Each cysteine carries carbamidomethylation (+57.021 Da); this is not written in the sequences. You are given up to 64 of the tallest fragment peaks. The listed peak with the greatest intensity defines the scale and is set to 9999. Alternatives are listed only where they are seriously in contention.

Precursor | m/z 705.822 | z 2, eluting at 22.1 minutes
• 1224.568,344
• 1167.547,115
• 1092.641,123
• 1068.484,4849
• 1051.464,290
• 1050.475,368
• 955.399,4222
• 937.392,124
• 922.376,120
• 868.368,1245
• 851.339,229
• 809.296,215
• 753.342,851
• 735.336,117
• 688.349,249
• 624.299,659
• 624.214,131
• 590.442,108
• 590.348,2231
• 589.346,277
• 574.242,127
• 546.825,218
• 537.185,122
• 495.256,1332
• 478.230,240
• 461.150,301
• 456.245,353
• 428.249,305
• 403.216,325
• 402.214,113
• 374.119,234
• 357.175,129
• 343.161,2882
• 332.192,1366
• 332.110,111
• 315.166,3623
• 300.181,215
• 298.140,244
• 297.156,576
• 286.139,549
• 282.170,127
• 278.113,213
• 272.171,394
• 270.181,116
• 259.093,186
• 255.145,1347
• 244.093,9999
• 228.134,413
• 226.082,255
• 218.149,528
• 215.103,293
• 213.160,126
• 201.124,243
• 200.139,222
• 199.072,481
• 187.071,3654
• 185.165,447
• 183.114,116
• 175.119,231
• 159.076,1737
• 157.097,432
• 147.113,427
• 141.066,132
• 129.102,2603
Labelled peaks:
m/z 147.11: y1 +K
m/z 218.15: y2 +A
m/z 332.19: y3 +N
m/z 495.26: y4 +Y
m/z 624.30: y5 +E
m/z 753.34: y6 +E
m/z 868.37: y7 +D
m/z 955.40: y8 +S
m/z 1068.48: y9 +L
m/z 1167.55: y10 +V
m/z 1224.57: y11 +G
m/z 187.07: b2 +DA
m/z 244.09: b3 +G
m/z 343.16: b4 +V
m/z 456.25: b5 +L
m/z 129.10: y1-H2O
m/z 200.14: y2-H2O
m/z 201.12: y2-NH3
m/z 315.17: y3-NH3
m/z 478.23: y4-NH3
m/z 735.34: y6-H2O
m/z 851.34: y7-NH3
m/z 937.39: y8-H2O
m/z 1050.48: y9-H2O
m/z 1051.46: y9-NH3
m/z 226.08: b3-H2O
m/z 159.08: a2
m/z 428.25: a5
m/z 157.10: int. GV
m/z 185.17: int. VL-CO
m/z 213.16: int. VL
m/z 228.13: int. AGV
m/z 259.09: int. EE
m/z 270.18: int. GVL
m/z 278.11: int. YN
m/z 332.11: int. SDE
m/z 374.12: int. DEE
m/z 461.15: int. SDEE
m/z 537.19: int. DEEY
Putative IDs:
1) DAGVLSDEEYNAK | 99%
Modified residues: none | Molecular formula: C59H91N15O25 | Calculated mass: 1409.6311 Da | Explained intensity: 83% | Cleavages seen: 11 of 12 | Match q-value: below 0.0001 | Protein: Antifreeze protein (MXAN_5582, Q1D0V2) | Position in protein: 329-341 | Species: Myxococcus xanthus | Residues the ladder does not order: D1-A2

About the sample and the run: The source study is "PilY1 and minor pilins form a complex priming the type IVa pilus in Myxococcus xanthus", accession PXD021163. Organism(s): Myxococcus xanthus DK 1622. Enzyme: trypsin. Note that the instrument was Q Exactive.